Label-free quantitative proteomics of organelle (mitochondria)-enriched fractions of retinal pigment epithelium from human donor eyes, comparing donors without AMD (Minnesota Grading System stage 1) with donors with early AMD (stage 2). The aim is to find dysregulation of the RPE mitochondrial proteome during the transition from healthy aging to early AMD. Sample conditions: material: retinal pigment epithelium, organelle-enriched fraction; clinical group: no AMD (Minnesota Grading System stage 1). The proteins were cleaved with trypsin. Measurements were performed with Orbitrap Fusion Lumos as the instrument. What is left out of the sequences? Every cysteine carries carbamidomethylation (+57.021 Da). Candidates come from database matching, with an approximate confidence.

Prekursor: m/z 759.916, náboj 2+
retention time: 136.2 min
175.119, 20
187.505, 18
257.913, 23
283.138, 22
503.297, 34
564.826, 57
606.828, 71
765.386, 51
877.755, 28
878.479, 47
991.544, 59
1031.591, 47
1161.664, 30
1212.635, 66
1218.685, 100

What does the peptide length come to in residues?
14 residues in total.

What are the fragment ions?
175.119 is y1 +R, 503.297 is y4 +ITN, 765.386 is y6 +FD, 878.479 is y7 +L, 991.544 is y8 +L, 1161.664 is y10 +GL, 1218.685 is y11 +G, 283.138 is b3-H2O

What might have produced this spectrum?
NSVGGLLLFDITNR
Est. probability: 0.99

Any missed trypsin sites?
No missed cleavages.

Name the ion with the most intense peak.
That peak, m/z 1218.685, is y11: the last 11 residues (GGLLLFDITNR), charge 1+.

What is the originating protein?
Ras-related protein Rab-39B (RAB39B, Q96DA2), residues 81 to 94.